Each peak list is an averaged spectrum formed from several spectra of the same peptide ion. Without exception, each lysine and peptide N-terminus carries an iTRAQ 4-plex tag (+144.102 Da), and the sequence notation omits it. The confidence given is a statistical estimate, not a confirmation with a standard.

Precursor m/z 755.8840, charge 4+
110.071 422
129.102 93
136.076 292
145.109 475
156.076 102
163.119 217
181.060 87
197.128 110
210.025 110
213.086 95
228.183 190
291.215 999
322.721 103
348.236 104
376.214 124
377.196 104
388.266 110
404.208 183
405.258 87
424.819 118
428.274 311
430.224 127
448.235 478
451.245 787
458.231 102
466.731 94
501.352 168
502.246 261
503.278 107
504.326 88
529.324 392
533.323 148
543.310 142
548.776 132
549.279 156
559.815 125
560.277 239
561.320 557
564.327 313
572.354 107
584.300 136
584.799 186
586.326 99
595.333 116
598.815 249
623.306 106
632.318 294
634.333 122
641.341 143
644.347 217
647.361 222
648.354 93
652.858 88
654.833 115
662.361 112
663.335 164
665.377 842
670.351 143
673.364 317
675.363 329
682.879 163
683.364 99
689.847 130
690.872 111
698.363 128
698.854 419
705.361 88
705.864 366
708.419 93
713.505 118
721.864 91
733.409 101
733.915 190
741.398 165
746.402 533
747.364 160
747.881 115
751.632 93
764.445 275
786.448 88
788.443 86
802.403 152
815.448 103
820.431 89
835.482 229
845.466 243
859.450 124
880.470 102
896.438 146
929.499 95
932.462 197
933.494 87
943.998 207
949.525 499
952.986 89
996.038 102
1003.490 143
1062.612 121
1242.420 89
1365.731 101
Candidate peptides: {"MLNENIEQIKQEQMASNSDTHK": 0.99}
Elemental formula: C117[13C]9H210N35[15N]3O43S2
Calculated mass: 3019.5068 Da
Intensity explained: 24%
Bond coverage: 13 of 21
Fragment assignments: 110.071 H immonium, 145.109 whole tag, 291.215 y1, 428.274 y2, 466.731 y7++, 502.246 y8++, 503.278 b3, 529.324 y3, 632.318 b4, 644.347 y4, 751.632 p-NH3++++, 815.448 b11++, 859.450 b6, 896.438 y13++, 932.462 y7, 943.998 b13++, 952.986 y14++, 1003.490 y8

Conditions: Source species: Plasmodium falciparum. The technique used to fragment the peptides was HCD.